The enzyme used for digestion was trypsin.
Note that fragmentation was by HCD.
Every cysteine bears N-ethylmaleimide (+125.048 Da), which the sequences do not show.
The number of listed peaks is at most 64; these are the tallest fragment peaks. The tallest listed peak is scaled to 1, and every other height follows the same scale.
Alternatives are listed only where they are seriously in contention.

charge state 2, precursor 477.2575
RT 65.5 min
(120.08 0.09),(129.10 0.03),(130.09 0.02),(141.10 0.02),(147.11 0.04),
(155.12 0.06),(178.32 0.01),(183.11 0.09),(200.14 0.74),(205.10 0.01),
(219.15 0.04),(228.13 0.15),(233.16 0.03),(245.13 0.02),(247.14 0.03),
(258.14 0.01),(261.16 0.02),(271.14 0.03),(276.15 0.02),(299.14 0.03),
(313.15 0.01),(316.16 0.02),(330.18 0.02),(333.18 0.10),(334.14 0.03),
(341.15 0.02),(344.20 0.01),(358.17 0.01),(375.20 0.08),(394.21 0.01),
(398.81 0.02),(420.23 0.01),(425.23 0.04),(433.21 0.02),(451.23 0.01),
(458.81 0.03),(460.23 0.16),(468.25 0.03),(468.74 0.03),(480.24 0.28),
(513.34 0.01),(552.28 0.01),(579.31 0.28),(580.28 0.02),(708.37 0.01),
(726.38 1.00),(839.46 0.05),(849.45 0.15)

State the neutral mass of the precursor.
952.500 Da [(m/z − 1.00728) × 2].

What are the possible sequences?
- NLFVFGEK | near certain, 99%

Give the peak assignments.
imm F 120.08; y1-H2O 129.10; y1-NH3 130.09; y1 147.11; a2 200.14; int. FG 205.10; int. FV-CO 219.15; b2 228.13; int. LF-CO 233.16; int. FV 247.14; y2-H2O 258.14; int. LF 261.16; y2 276.15; y3 333.18; int. FGE 334.14; b3-NH3 358.17; b3 375.20; int. FVF 394.21; y7^2+ 420.23; int. VFGE 433.21; int. FVFG 451.23; precursor-H2O^2+ 468.25; precursor-NH3^2+ 468.74; y4 480.24; y5 579.31; y6-H2O 708.37; y6 726.38; y7 839.46

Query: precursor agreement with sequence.
The error is -1.4 ppm, given a calculated m/z of 477.2582.

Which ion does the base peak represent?
The ion y6 gives the peak at m/z 726.38; it corresponds to the last 6 residues (FVFGEK), charge 1+.

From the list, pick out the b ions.
b2 and b3.

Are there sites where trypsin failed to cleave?
It has none.